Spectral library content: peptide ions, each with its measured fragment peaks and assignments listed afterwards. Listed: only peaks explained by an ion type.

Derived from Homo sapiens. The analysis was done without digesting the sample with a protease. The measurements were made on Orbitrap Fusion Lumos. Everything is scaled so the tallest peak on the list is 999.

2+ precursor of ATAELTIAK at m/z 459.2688
129.102 427 y1-18
155.081 149 b2-18
173.092 280 b2
200.139 55 y2-18
201.086 107 internal-AE
201.123 68 y2-17
218.149 68 y2
226.118 70 b3-18
314.171 82 internal-AEL
331.233 121 y3
415.219 95 internal-TAEL
432.281 126 y4
545.364 289 y5
674.405 426 y6
745.444 999 y7
846.495 95 y8
How sure: 99%

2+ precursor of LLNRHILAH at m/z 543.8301
110.071 34 imm. H
156.076 182 y1
209.103 10 y2-18
227.113 82 y2
340.197 31 y3
497.319 13 b4
634.378 37 b5
719.467 38 a6
747.462 91 b6
832.551 45 a7
860.482 13 y7
860.550 183 b7
903.587 68 a8
931.582 373 b8
1086.651 999 precursor
How sure: 99%

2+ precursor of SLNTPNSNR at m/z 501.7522
173.128 640 a2
175.119 21 y1
188.102 54 internal-NT-28
200.139 67 internal-LN-28
201.123 179 b2
216.098 105 internal-NT
228.133 30 internal-LN
294.148 88 y5^2+
315.165 87 b3
335.665 43 y6-18^2+
376.193 40 y3
416.213 83 b4
490.238 51 y4
570.259 44 y5-17
587.289 999 y5
688.336 330 y6
784.371 500 y7-18
785.359 266 y7-17
802.379 952 y7
How sure: 99%